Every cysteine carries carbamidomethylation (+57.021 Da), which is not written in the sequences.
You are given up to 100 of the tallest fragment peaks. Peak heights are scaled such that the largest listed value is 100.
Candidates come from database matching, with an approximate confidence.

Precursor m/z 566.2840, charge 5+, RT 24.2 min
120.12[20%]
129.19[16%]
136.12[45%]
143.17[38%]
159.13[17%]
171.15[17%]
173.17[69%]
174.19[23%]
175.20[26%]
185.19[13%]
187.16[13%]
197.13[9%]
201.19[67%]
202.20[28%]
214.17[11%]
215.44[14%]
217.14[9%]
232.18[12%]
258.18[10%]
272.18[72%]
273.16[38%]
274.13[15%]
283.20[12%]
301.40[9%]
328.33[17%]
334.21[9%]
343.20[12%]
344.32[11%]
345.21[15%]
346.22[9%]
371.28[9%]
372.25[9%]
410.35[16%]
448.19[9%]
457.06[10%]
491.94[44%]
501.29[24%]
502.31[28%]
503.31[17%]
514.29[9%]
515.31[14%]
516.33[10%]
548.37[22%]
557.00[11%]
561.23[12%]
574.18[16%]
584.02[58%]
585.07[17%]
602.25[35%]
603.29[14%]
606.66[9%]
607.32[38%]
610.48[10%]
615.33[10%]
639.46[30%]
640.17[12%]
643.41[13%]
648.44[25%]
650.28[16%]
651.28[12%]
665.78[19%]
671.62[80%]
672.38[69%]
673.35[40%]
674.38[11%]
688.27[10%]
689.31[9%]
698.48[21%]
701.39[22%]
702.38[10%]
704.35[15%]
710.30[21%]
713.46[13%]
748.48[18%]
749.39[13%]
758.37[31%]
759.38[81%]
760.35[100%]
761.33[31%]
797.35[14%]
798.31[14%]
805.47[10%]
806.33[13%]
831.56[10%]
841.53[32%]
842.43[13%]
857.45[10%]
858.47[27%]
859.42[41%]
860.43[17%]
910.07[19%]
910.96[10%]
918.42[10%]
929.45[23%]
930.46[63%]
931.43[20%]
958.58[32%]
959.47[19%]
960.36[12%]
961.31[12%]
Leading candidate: GRPFGSVNPPHADSLEALYMEEVRR
Assignment confidence: 99%
Calculated monoisotopic mass: 2826.3871 Da
Mass error: -1.2 ppm
Explained intensity: 23%
Peaks accounted for: 584.02: y9++, 136.12: imm Y, 491.94: y7++, 607.32: y15+++, 602.25: b6, 841.53: y14++, 958.58: y16++, 639.46: y16+++, 175.20: y1, 701.39: b7, 710.30: b14++, 120.12: imm F, 910.07: y15++, 748.48: y12++, 515.31: b5, 603.29: b6 iso1, 283.20: a3, 214.17: b2, 831.56: b16++, 702.38: b7 iso1, 688.27: y5, 197.13: b2-NH3

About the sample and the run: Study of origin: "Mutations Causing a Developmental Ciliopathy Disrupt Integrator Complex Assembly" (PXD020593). Species listed for the study: Drosophila melanogaster and Homo sapiens. Conditions of this sample: strain: S2. Proteolysis: trypsin. Recorded on Orbitrap Fusion. Fragment m/z values are accurate only to about 0.5.